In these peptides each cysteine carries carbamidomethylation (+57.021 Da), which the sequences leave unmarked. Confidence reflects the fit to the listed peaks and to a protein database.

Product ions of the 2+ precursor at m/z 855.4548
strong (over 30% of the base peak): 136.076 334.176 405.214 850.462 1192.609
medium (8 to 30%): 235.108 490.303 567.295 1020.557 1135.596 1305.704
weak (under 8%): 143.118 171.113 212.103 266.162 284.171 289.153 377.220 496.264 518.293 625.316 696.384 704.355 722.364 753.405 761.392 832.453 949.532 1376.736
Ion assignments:
- 284.171: y2 +HK
- 696.384: y6
- 753.405: y7 +G
- 850.462: y8 +P
- 949.532: y9 +V
- 1020.557: y10 +A
- 1135.596: y11 +D
- 1192.609: y12 +G
- 1305.704: y13 +I
- 1376.736: y14 +A
- 171.113: b2 +GI
- 334.176: b3 +Y
- 405.214: b4 +A
- 518.293: b5 +I
- 761.392: b8 +GDA
- 266.162: y2-18
- 143.118: a2
- 377.220: a4
- 490.303: a5
- 235.108: internal-YA
- 567.295: internal-PGPMLA
- 136.076: Y immonium
Interpretation: GIYAIGDAVPGPMLAHK
ID confidence: confident, 99%
Modifications: none
Theoretical neutral mass: 1708.8971 Da
Bonds covered: 11 of 16
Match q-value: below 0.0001
Source protein: Dihydrolipoyl dehydrogenase (Pden_0551, A1AZG9)
Neutral mass: 1708.895 Da
Order not shown by the fragments: G1-I2, P12-A15, H16-K17

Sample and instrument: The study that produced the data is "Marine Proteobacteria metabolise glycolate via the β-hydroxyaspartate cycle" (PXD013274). organism=Paracoccus denitrificans PD1222. The digesting enzyme was trypsin. The instrument used was Q Exactive.